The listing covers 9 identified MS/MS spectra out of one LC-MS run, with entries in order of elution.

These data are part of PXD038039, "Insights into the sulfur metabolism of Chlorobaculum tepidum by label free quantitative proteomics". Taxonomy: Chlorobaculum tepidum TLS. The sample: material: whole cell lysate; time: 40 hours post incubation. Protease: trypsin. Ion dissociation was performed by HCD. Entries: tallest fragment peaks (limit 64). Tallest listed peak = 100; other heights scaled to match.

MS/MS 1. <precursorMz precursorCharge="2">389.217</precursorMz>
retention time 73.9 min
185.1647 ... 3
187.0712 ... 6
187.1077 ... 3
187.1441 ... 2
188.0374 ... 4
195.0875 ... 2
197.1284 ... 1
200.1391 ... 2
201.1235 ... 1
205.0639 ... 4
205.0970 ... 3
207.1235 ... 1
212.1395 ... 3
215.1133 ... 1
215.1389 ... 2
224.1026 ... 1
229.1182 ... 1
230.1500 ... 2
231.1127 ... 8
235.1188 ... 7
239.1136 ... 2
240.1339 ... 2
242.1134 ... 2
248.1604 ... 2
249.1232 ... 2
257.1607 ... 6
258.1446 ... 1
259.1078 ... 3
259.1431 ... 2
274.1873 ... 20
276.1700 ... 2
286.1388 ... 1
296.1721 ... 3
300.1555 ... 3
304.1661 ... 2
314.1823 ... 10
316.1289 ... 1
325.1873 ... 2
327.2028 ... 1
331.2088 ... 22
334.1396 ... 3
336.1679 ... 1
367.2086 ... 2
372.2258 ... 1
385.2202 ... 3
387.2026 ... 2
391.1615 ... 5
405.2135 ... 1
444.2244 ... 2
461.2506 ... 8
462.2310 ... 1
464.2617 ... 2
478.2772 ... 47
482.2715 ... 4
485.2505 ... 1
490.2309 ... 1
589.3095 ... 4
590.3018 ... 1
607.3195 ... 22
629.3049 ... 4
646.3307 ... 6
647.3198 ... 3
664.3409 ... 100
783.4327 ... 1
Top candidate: LGEFGVR (confidence 0.99)
Calculated mass: 776.4181 Da
Protein's organism: Chlorobaculum tepidum
Ion assignments:
185.1647 ... 3 = unknown
187.0712 ... 6 = GE internal
187.1077 ... 3 = unknown
187.1441 ... 2 = unknown
188.0374 ... 4 = unknown
195.0875 ... 2 = unknown
197.1284 ... 1 = unknown
200.1391 ... 2 = unknown
201.1235 ... 1 = unknown
205.0639 ... 4 = unknown
205.0970 ... 3 = FG internal
207.1235 ... 1 = unknown
212.1395 ... 3 = unknown
215.1133 ... 1 = unknown
215.1389 ... 2 = unknown
224.1026 ... 1 = unknown
229.1182 ... 1 = unknown
230.1500 ... 2 = unknown
231.1127 ... 8 = unknown
235.1188 ... 7 = unknown
239.1136 ... 2 = unknown
240.1339 ... 2 = unknown
242.1134 ... 2 = unknown
248.1604 ... 2 = unknown
249.1232 ... 2 = unknown
257.1607 ... 6 = y2-NH3
258.1446 ... 1 = unknown
259.1078 ... 3 = unknown
259.1431 ... 2 = unknown
274.1873 ... 20 = y2
276.1700 ... 2 = unknown
286.1388 ... 1 = unknown
296.1721 ... 3 = unknown
300.1555 ... 3 = b3
304.1661 ... 2 = y5²⁺
314.1823 ... 10 = y3-NH3
316.1289 ... 1 = GEF-H2O internal
325.1873 ... 2 = unknown
327.2028 ... 1 = unknown
331.2088 ... 22 = y3
334.1396 ... 3 = GEF internal
336.1679 ... 1 = unknown
367.2086 ... 2 = unknown
372.2258 ... 1 = unknown
385.2202 ... 3 = unknown
387.2026 ... 2 = unknown
391.1615 ... 5 = GEFG internal
405.2135 ... 1 = unknown
444.2244 ... 2 = unknown
461.2506 ... 8 = y4-NH3
462.2310 ... 1 = unknown
464.2617 ... 2 = unknown
478.2772 ... 47 = y4
482.2715 ... 4 = unknown
485.2505 ... 1 = unknown
490.2309 ... 1 = unknown
589.3095 ... 4 = y5-H2O
590.3018 ... 1 = unknown
607.3195 ... 22 = y5
629.3049 ... 4 = unknown
646.3307 ... 6 = y6-H2O
647.3198 ... 3 = y6-NH3
664.3409 ... 100 = y6
783.4327 ... 1 = unknown

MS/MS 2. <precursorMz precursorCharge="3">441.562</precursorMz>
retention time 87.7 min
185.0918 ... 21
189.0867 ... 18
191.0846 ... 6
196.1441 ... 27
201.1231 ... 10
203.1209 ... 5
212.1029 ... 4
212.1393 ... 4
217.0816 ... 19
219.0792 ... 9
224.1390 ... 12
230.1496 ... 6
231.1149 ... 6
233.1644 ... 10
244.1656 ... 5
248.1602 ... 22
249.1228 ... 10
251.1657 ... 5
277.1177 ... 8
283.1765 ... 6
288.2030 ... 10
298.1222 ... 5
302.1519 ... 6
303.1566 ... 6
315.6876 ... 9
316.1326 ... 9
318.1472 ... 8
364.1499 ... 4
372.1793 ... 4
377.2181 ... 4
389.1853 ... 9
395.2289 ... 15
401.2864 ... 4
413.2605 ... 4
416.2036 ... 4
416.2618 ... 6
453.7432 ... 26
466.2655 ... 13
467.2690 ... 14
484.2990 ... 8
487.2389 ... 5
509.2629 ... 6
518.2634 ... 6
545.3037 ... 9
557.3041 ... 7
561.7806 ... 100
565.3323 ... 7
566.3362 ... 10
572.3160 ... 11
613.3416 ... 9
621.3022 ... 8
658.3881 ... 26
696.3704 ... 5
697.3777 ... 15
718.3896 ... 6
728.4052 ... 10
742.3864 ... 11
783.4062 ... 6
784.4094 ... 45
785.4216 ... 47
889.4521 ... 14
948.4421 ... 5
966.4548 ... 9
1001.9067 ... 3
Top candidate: SISEFEEAVRR (confidence 0.99)
Calculated mass: 1321.6626 Da
Protein's organism: Chlorobaculum tepidum
Ion assignments:
185.0918 ... 21 = unknown
189.0867 ... 18 = unknown
191.0846 ... 6 = unknown
196.1441 ... 27 = unknown
201.1231 ... 10 = b2
203.1209 ... 5 = unknown
212.1029 ... 4 = unknown
212.1393 ... 4 = unknown
217.0816 ... 19 = unknown
219.0792 ... 9 = unknown
224.1390 ... 12 = unknown
230.1496 ... 6 = unknown
231.1149 ... 6 = unknown
233.1644 ... 10 = unknown
244.1656 ... 5 = unknown
248.1602 ... 22 = unknown
249.1228 ... 10 = unknown
251.1657 ... 5 = y4²⁺
277.1177 ... 8 = unknown
283.1765 ... 6 = unknown
288.2030 ... 10 = unknown
298.1222 ... 5 = unknown
302.1519 ... 6 = unknown
303.1566 ... 6 = unknown
315.6876 ... 9 = y5²⁺
316.1326 ... 9 = unknown
318.1472 ... 8 = unknown
364.1499 ... 4 = SEF internal
372.1793 ... 4 = unknown
377.2181 ... 4 = unknown
389.1853 ... 9 = unknown
395.2289 ... 15 = unknown
401.2864 ... 4 = unknown
413.2605 ... 4 = y3-NH3
416.2036 ... 4 = unknown
416.2618 ... 6 = unknown
453.7432 ... 26 = y7²⁺
466.2655 ... 13 = unknown
467.2690 ... 14 = unknown
484.2990 ... 8 = y4-NH3
487.2389 ... 5 = unknown
509.2629 ... 6 = y8-H2O²⁺
518.2634 ... 6 = y8²⁺
545.3037 ... 9 = unknown
557.3041 ... 7 = unknown
561.7806 ... 100 = y9²⁺
565.3323 ... 7 = unknown
566.3362 ... 10 = unknown
572.3160 ... 11 = unknown
613.3416 ... 9 = y5-NH3
621.3022 ... 8 = unknown
658.3881 ... 26 = unknown
696.3704 ... 5 = unknown
697.3777 ... 15 = unknown
718.3896 ... 6 = unknown
728.4052 ... 10 = unknown
742.3864 ... 11 = y6-NH3
783.4062 ... 6 = unknown
784.4094 ... 45 = unknown
785.4216 ... 47 = unknown
889.4521 ... 14 = y7-NH3
948.4421 ... 5 = unknown
966.4548 ... 9 = unknown
1001.9067 ... 3 = unknown

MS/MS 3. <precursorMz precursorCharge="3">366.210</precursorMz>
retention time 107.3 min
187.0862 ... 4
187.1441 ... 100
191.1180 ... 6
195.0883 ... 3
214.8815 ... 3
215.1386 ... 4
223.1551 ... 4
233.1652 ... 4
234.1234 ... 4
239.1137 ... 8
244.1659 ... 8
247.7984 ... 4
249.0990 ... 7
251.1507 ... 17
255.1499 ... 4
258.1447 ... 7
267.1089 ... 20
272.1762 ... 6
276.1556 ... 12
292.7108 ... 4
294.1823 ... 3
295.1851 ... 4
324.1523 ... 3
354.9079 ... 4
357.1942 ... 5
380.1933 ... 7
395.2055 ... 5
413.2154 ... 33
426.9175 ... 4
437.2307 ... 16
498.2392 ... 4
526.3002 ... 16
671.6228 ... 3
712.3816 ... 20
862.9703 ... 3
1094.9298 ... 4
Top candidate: TIGIWLHEK (confidence 0.99)
Calculated mass: 1095.6077 Da
Protein's organism: Chlorobaculum tepidum
Ion assignments:
187.0862 ... 4 = unknown
187.1441 ... 100 = a2
191.1180 ... 6 = unknown
195.0883 ... 3 = unknown
214.8815 ... 3 = unknown
215.1386 ... 4 = b2
223.1551 ... 4 = LH-CO internal
233.1652 ... 4 = unknown
234.1234 ... 4 = unknown
239.1137 ... 8 = HE-CO internal
244.1659 ... 8 = a3
247.7984 ... 4 = unknown
249.0990 ... 7 = HE-H2O internal
251.1507 ... 17 = LH internal
255.1499 ... 4 = unknown
258.1447 ... 7 = y2-H2O
267.1089 ... 20 = HE internal
272.1762 ... 6 = unknown
276.1556 ... 12 = y2
292.7108 ... 4 = unknown
294.1823 ... 3 = unknown
295.1851 ... 4 = unknown
324.1523 ... 3 = unknown
354.9079 ... 4 = unknown
357.1942 ... 5 = GIW internal
380.1933 ... 7 = LHE internal
395.2055 ... 5 = y3-H2O
413.2154 ... 33 = y3
426.9175 ... 4 = unknown
437.2307 ... 16 = WLH internal
498.2392 ... 4 = unknown
526.3002 ... 16 = y4
671.6228 ... 3 = unknown
712.3816 ... 20 = y5
862.9703 ... 3 = unknown
1094.9298 ... 4 = unknown

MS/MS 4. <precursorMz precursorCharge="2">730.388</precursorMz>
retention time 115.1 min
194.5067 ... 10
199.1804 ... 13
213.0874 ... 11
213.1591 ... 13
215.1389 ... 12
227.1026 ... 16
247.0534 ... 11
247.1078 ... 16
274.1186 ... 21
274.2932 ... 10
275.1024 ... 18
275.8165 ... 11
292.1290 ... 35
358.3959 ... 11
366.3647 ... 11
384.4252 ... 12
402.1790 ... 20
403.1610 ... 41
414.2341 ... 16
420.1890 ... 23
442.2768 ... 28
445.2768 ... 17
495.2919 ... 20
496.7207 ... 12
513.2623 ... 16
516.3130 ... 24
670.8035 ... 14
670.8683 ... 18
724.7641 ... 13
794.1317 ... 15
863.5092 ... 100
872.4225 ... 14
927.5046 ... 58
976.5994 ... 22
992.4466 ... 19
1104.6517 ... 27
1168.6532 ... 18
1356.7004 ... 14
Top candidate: QYQLPM[Oxidation]LQPVAR (confidence 0.90)
Calculated mass: 1458.7653 Da
Protein's organism: Chlorobaculum tepidum
Ion assignments:
194.5067 ... 10 = unknown
199.1804 ... 13 = unknown
213.0874 ... 11 = unknown
213.1591 ... 13 = unknown
215.1389 ... 12 = unknown
227.1026 ... 16 = unknown
247.0534 ... 11 = unknown
247.1078 ... 16 = unknown
274.1186 ... 21 = b2-H2O
274.2932 ... 10 = unknown
275.1024 ... 18 = b2-NH3
275.8165 ... 11 = unknown
292.1290 ... 35 = b2
358.3959 ... 11 = unknown
366.3647 ... 11 = unknown
384.4252 ... 12 = unknown
402.1790 ... 20 = b3-H2O
403.1610 ... 41 = b3-NH3
414.2341 ... 16 = unknown
420.1890 ... 23 = b3
442.2768 ... 28 = y4
445.2768 ... 17 = unknown
495.2919 ... 20 = unknown
496.7207 ... 12 = unknown
513.2623 ... 16 = unknown
516.3130 ... 24 = unknown
670.8035 ... 14 = unknown
670.8683 ... 18 = unknown
724.7641 ... 13 = unknown
794.1317 ... 15 = unknown
863.5092 ... 100 = y8-CH4SO
872.4225 ... 14 = b7-H2O
927.5046 ... 58 = y8
976.5994 ... 22 = y9-CH4SO
992.4466 ... 19 = unknown
1104.6517 ... 27 = y10-CH4SO
1168.6532 ... 18 = y10
1356.7004 ... 14 = unknown

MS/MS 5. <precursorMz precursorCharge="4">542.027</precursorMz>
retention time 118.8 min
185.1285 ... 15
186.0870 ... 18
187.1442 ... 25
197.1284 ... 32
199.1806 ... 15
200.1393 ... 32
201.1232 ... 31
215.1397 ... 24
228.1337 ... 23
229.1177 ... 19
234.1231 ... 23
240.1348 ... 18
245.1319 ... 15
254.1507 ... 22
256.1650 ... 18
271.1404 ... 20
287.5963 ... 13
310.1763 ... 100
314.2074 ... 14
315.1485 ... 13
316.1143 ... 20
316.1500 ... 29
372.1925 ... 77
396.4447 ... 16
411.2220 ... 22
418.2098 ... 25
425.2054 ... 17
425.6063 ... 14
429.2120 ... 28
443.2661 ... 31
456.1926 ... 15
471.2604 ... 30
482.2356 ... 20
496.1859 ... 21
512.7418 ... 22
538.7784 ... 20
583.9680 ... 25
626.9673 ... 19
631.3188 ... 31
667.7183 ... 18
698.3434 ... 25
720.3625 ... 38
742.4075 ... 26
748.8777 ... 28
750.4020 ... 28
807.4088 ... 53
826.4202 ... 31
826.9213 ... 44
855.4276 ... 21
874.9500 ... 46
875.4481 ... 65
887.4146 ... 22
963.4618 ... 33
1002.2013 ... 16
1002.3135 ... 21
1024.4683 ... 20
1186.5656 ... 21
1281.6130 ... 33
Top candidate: FNM[Oxidation]SPVVLNAIGAHHGEVEK (confidence 0.90)
Calculated mass: 2164.0735 Da
Protein's organism: Chlorobaculum tepidum
Ion assignments:
185.1285 ... 15 = unknown
186.0870 ... 18 = unknown
187.1442 ... 25 = unknown
197.1284 ... 32 = unknown
199.1806 ... 15 = unknown
200.1393 ... 32 = unknown
201.1232 ... 31 = unknown
215.1397 ... 24 = unknown
228.1337 ... 23 = unknown
229.1177 ... 19 = unknown
234.1231 ... 23 = a2
240.1348 ... 18 = unknown
245.1319 ... 15 = unknown
254.1507 ... 22 = unknown
256.1650 ... 18 = unknown
271.1404 ... 20 = unknown
287.5963 ... 13 = unknown
310.1763 ... 100 = unknown
314.2074 ... 14 = unknown
315.1485 ... 13 = unknown
316.1143 ... 20 = unknown
316.1500 ... 29 = unknown
372.1925 ... 77 = unknown
396.4447 ... 16 = unknown
411.2220 ... 22 = unknown
418.2098 ... 25 = y7²⁺
425.2054 ... 17 = unknown
425.6063 ... 14 = unknown
429.2120 ... 28 = unknown
443.2661 ... 31 = unknown
456.1926 ... 15 = unknown
471.2604 ... 30 = unknown
482.2356 ... 20 = y9²⁺
496.1859 ... 21 = b4
512.7418 ... 22 = unknown
538.7784 ... 20 = y10²⁺
583.9680 ... 25 = unknown
626.9673 ... 19 = unknown
631.3188 ... 31 = y12²⁺
667.7183 ... 18 = unknown
698.3434 ... 25 = y6
720.3625 ... 38 = unknown
742.4075 ... 26 = unknown
748.8777 ... 28 = unknown
750.4020 ... 28 = unknown
807.4088 ... 53 = unknown
826.4202 ... 31 = unknown
826.9213 ... 44 = unknown
855.4276 ... 21 = unknown
874.9500 ... 46 = unknown
875.4481 ... 65 = unknown
887.4146 ... 22 = b17-NH3²⁺
963.4618 ... 33 = y9
1002.2013 ... 16 = unknown
1002.3135 ... 21 = unknown
1024.4683 ... 20 = unknown
1186.5656 ... 21 = unknown
1281.6130 ... 33 = unknown
Another precursor seems to contribute: VGNFPGVTIEKHEGYLDYK (4+, m/z 542.28): b3 271.1404, y2 310.1763, y3 425.2054, y8 1024.4683, y10 1281.6130

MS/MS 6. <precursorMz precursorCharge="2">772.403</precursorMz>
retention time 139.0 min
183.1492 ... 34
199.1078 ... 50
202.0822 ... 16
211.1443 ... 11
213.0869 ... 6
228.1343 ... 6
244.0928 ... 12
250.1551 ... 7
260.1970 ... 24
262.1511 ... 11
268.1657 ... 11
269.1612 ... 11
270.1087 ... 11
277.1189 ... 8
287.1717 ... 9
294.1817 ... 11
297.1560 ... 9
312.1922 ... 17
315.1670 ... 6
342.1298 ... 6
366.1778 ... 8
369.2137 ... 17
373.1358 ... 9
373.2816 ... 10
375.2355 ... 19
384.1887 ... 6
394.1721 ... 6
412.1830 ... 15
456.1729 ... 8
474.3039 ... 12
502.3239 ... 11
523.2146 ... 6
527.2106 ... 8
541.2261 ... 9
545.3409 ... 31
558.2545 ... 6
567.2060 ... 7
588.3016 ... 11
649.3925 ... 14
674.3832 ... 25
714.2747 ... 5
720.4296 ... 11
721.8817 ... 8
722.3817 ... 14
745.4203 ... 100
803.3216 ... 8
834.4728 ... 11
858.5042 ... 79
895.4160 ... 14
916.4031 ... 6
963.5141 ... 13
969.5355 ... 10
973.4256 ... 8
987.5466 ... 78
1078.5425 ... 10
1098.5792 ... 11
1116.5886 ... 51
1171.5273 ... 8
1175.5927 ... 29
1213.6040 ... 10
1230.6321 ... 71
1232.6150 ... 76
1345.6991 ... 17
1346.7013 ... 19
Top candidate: TPIGPDENAFELLK (confidence 0.99)
Calculated mass: 1542.7930 Da
Protein's organism: Chlorobaculum tepidum
Ion assignments:
183.1492 ... 34 = unknown
199.1078 ... 50 = b2
202.0822 ... 16 = unknown
211.1443 ... 11 = unknown
213.0869 ... 6 = unknown
228.1343 ... 6 = unknown
244.0928 ... 12 = unknown
250.1551 ... 7 = unknown
260.1970 ... 24 = y2
262.1511 ... 11 = unknown
268.1657 ... 11 = PIG internal
269.1612 ... 11 = unknown
270.1087 ... 11 = GPD internal
277.1189 ... 8 = unknown
287.1717 ... 9 = unknown
294.1817 ... 11 = b3-H2O
297.1560 ... 9 = unknown
312.1922 ... 17 = b3
315.1670 ... 6 = unknown
342.1298 ... 6 = PDE internal
366.1778 ... 8 = unknown
369.2137 ... 17 = b4
373.1358 ... 9 = unknown
373.2816 ... 10 = y3
375.2355 ... 19 = unknown
384.1887 ... 6 = unknown
394.1721 ... 6 = unknown
412.1830 ... 15 = unknown
456.1729 ... 8 = PDEN internal
474.3039 ... 12 = unknown
502.3239 ... 11 = y4
523.2146 ... 6 = unknown
527.2106 ... 8 = PDENA internal
541.2261 ... 9 = unknown
545.3409 ... 31 = unknown
558.2545 ... 6 = unknown
567.2060 ... 7 = unknown
588.3016 ... 11 = y10²⁺
649.3925 ... 14 = y5
674.3832 ... 25 = unknown
714.2747 ... 5 = unknown
720.4296 ... 11 = y6
721.8817 ... 8 = y13²⁺
722.3817 ... 14 = y13²⁺ M+1
745.4203 ... 100 = unknown
803.3216 ... 8 = unknown
834.4728 ... 11 = y7
858.5042 ... 79 = unknown
895.4160 ... 14 = b9
916.4031 ... 6 = unknown
963.5141 ... 13 = y8
969.5355 ... 10 = unknown
973.4256 ... 8 = unknown
987.5466 ... 78 = unknown
1078.5425 ... 10 = y9
1098.5792 ... 11 = unknown
1116.5886 ... 51 = unknown
1171.5273 ... 8 = b11
1175.5927 ... 29 = y10
1213.6040 ... 10 = unknown
1230.6321 ... 71 = unknown
1232.6150 ... 76 = y11
1345.6991 ... 17 = y12
1346.7013 ... 19 = y12 M+1
Another precursor seems to contribute: GGSLNEEIAEAVLSR (2+, m/z 772.90): b3 202.0822, y2 262.1511, b4 315.1670, y3 375.2355, y4 474.3039, y5 545.3409, b6 558.2545, y6 674.3832, y7 745.4203, y8 858.5042, y9 987.5466, y10 1116.5886, y11 1230.6321

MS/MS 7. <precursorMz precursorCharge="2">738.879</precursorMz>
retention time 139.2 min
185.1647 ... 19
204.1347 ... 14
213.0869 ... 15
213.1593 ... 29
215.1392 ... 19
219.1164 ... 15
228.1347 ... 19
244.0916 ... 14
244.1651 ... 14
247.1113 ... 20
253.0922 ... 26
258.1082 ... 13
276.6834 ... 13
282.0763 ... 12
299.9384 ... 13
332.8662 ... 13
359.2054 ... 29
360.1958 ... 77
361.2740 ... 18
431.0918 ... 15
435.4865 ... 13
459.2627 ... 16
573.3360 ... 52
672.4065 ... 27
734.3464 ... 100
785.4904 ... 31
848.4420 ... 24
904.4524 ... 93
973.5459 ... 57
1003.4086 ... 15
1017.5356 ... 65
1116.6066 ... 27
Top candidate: LNEM[Oxidation]GMLVGEIVR (confidence 0.90)
Calculated mass: 1475.7476 Da
Protein's organism: Chlorobaculum tepidum
Ion assignments:
185.1647 ... 19 = unknown
204.1347 ... 14 = unknown
213.0869 ... 15 = unknown
213.1593 ... 29 = unknown
215.1392 ... 19 = unknown
219.1164 ... 15 = unknown
228.1347 ... 19 = b2
244.0916 ... 14 = unknown
244.1651 ... 14 = unknown
247.1113 ... 20 = unknown
253.0922 ... 26 = unknown
258.1082 ... 13 = unknown
276.6834 ... 13 = unknown
282.0763 ... 12 = unknown
299.9384 ... 13 = unknown
332.8662 ... 13 = unknown
359.2054 ... 29 = unknown
360.1958 ... 77 = unknown
361.2740 ... 18 = unknown
431.0918 ... 15 = unknown
435.4865 ... 13 = unknown
459.2627 ... 16 = unknown
573.3360 ... 52 = y5
672.4065 ... 27 = y6
734.3464 ... 100 = unknown
785.4904 ... 31 = y7
848.4420 ... 24 = unknown
904.4524 ... 93 = unknown
973.5459 ... 57 = y9
1003.4086 ... 15 = unknown
1017.5356 ... 65 = unknown
1116.6066 ... 27 = unknown

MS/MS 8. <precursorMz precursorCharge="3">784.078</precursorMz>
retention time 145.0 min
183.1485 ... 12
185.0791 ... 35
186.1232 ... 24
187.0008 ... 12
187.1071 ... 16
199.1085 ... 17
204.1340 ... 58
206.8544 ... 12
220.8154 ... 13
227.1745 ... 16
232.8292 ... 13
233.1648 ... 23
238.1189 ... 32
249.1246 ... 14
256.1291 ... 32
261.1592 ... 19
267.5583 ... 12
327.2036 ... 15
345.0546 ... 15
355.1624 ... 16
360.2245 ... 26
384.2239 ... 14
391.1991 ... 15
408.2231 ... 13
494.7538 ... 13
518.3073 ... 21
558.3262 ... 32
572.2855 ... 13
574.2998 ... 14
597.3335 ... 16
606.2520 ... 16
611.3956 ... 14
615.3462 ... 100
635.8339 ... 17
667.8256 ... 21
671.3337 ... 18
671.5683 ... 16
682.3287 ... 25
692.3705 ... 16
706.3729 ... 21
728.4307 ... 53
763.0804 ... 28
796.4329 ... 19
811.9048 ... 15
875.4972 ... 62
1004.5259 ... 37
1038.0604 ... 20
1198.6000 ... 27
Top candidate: AGM[Oxidation]GDEKRPIGSFIFLGPTGVGK (confidence 0.90)
Calculated mass: 2349.2151 Da
Protein's organism: Chlorobaculum tepidum
Ion assignments:
183.1485 ... 12 = unknown
185.0791 ... 35 = unknown
186.1232 ... 24 = y2-H2O
187.0008 ... 12 = unknown
187.1071 ... 16 = y2-NH3
199.1085 ... 17 = unknown
204.1340 ... 58 = y2
206.8544 ... 12 = unknown
220.8154 ... 13 = unknown
227.1745 ... 16 = unknown
232.8292 ... 13 = unknown
233.1648 ... 23 = unknown
238.1189 ... 32 = GPT-H2O internal
249.1246 ... 14 = unknown
256.1291 ... 32 = GPT internal
261.1592 ... 19 = unknown
267.5583 ... 12 = unknown
327.2036 ... 15 = unknown
345.0546 ... 15 = unknown
355.1624 ... 16 = unknown
360.2245 ... 26 = y4
384.2239 ... 14 = unknown
391.1991 ... 15 = unknown
408.2231 ... 13 = unknown
494.7538 ... 13 = unknown
518.3073 ... 21 = unknown
558.3262 ... 32 = y6
572.2855 ... 13 = unknown
574.2998 ... 14 = unknown
597.3335 ... 16 = y7-H2O
606.2520 ... 16 = unknown
611.3956 ... 14 = unknown
615.3462 ... 100 = y7
635.8339 ... 17 = unknown
667.8256 ... 21 = unknown
671.3337 ... 18 = unknown
671.5683 ... 16 = unknown
682.3287 ... 25 = unknown
692.3705 ... 16 = unknown
706.3729 ... 21 = unknown
728.4307 ... 53 = y8
763.0804 ... 28 = unknown
796.4329 ... 19 = unknown
811.9048 ... 15 = b15²⁺
875.4972 ... 62 = y9
1004.5259 ... 37 = unknown
1038.0604 ... 20 = y20²⁺
1198.6000 ... 27 = unknown

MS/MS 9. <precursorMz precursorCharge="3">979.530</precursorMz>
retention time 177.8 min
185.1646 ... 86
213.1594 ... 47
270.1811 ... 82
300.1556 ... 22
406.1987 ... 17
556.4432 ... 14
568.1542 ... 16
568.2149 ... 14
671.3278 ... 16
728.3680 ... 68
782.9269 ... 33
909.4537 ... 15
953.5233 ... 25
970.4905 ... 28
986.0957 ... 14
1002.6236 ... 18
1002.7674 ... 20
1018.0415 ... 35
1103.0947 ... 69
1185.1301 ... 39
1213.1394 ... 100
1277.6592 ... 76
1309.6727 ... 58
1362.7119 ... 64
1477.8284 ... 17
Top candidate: IVGLEGYGLEIVERVPLEIEPNEVNR (confidence 0.90)
Calculated mass: 2935.5655 Da
Protein's organism: Chlorobaculum tepidum
Ion assignments:
185.1646 ... 86 = a2
213.1594 ... 47 = b2
270.1811 ... 82 = b3
300.1556 ... 22 = GLE internal
406.1987 ... 17 = unknown
556.4432 ... 14 = unknown
568.1542 ... 16 = unknown
568.2149 ... 14 = unknown
671.3278 ... 16 = unknown
728.3680 ... 68 = y6
782.9269 ... 33 = y13²⁺
909.4537 ... 15 = unknown
953.5233 ... 25 = y16²⁺
970.4905 ... 28 = y8
986.0957 ... 14 = unknown
1002.6236 ... 18 = unknown
1002.7674 ... 20 = unknown
1018.0415 ... 35 = y17²⁺
1103.0947 ... 69 = y19²⁺
1185.1301 ... 39 = unknown
1213.1394 ... 100 = y21²⁺
1277.6592 ... 76 = y22²⁺
1309.6727 ... 58 = y11
1362.7119 ... 64 = y24²⁺
1477.8284 ... 17 = unknown